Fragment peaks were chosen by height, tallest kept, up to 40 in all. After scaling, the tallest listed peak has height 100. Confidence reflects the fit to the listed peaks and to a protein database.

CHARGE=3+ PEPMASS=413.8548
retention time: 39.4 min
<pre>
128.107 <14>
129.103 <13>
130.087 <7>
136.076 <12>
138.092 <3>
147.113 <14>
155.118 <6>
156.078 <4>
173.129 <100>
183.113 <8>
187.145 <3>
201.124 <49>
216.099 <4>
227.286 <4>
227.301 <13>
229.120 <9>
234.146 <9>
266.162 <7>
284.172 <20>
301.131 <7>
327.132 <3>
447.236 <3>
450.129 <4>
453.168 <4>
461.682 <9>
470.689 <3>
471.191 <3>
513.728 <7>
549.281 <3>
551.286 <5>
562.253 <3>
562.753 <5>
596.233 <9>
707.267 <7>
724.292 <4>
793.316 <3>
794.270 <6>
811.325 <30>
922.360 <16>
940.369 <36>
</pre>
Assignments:
y1 147.113
y2 284.172
y3 447.236
y4 596.233
y5 724.292
y6 811.325
y7 940.369
y7²⁺ 470.689
b2 201.124
y1-H2O 129.103
y1-NH3 130.087
y2-H2O 266.162
y5-NH3 707.267
y7-H2O 922.360
y7-H2O²⁺ 461.682
b2-H2O 183.113
a2 173.129
int(SQ) 216.099
int(VE) 229.120
int(YH) 301.131
int(C[Methylthio]YH) 450.129
immonium Y 136.076
y7²⁺ isotope 471.191
Interpretation: VTVESQC[Methylthio]YHK [99%]
PTMs: methylthio (MMTS) blocking on C7; Calculated monoisotopic mass: 1238.5424 Da; Mass error: +0.2 ppm; Share of listed intensity explained: 80%; Bonds covered: 8 of 9; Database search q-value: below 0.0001; Taxon: Arabidopsis thaliana; Residues whose order the peaks leave open: V1-T2

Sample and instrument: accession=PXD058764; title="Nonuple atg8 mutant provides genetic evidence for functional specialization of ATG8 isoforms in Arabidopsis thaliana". In terms of species, the sample is from Arabidopsis thaliana. Experimental condition: strain: Col-0; material: seedlings, 7-day-old; extract: streptavidin pull-down of biotinylated proteins, on-bead trypsin digest. Proteins were subjected to digestion with trypsin. MS/MS on Orbitrap Exploris 480, fragmentation by HCD.